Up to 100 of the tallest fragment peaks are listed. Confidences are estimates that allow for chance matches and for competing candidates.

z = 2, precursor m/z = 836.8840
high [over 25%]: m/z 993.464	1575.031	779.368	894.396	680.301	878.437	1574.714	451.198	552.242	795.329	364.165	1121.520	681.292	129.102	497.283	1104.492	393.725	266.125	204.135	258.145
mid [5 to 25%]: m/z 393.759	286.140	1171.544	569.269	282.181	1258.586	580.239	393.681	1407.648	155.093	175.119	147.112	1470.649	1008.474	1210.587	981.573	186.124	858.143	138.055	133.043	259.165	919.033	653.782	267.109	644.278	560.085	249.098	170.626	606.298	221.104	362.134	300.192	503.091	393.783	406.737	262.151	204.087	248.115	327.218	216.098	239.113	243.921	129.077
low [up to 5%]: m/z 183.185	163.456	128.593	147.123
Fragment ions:
y1 147.112
y2 204.135
y3 364.165
y4 451.198
y5 580.239
y6 681.292
y7 795.329
y8 894.396
y9 993.464
y10 1121.520
y11 1258.586
b3 286.140
b5 552.242
b6 680.301
b7 779.368
b8 878.437
y1-H2O 129.102
y2-H2O 186.124
y10-NH3 1104.492
a3 258.145
internal NT 216.098
internal EH-CO 239.113
internal EH-H2O 249.098
internal HQ 266.125
internal EH 267.109
immonium C(cam) 133.043
Sequence: [Acetyl]-SGVEHQVVNTESC[Carbamidomethyl]GK
How sure: 99%
Mods: acetylation on the N-terminus and carbamidomethylation on C13; Monoisotopic mass: 1671.7522 Da; Matched intensity: 64%; Bond coverage: 12 of 14; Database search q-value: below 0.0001; Protein's organism: Schistosoma mansoni; Order taken from the database: S1-V3

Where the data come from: Sample from Schistosoma mansoni. The sample: material: esophageal fragment; time: adult, 45 days after mouse infection. Enzymatic digestion was performed using trypsin.